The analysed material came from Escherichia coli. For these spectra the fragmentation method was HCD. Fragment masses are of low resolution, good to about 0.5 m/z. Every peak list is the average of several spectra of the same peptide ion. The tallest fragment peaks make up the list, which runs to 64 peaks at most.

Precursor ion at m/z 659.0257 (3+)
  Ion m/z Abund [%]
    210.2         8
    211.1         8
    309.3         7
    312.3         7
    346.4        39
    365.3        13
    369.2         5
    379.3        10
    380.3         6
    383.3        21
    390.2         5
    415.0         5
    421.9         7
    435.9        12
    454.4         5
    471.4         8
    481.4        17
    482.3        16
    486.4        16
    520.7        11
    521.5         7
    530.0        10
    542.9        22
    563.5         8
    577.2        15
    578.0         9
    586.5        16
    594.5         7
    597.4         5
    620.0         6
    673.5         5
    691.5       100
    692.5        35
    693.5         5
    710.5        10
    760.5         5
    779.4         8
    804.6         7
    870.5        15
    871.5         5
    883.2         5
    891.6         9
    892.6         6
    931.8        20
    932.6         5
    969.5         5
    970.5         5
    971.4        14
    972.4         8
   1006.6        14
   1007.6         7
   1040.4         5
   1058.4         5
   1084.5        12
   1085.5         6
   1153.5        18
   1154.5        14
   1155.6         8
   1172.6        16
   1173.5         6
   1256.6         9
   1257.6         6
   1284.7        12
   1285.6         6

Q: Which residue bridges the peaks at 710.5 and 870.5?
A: Gap: 160.0 | Match: cysteine (C) with carbamidomethylation | Residue mass: 160.0

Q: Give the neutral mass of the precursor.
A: Taking the proton mass 1.00728 off the m/z and then multiplying by 3 gives 1974.055 Da.

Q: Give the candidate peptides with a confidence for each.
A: LPDRVEC[Carbamidomethyl]VDSLPL[Label:13C(6)]TAVGK (high)

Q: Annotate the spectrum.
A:
346.4,y7²⁺
435.9,b7²⁺
454.4,a4
542.9,b9²⁺
586.5,b10²⁺
594.5,y6
673.5,y7-H2O
691.5,y7
692.5,y7 M+1
710.5,b6
804.6,y8
870.5,b7
871.5,b7 M+1
883.2,y16²⁺
891.6,y9
892.6,y9 M+1
931.8,y17²⁺
969.5,b8
1006.6,y10
1007.6,y10 M+1
1084.5,b9
1085.5,b9 M+1
1153.5,b10-H2O
1154.5,b10-H2O M+1
1284.7,b11
1285.6,b11 M+1

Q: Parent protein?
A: Enterobactin synthase component E (entE, P10378), residues 503 to 520.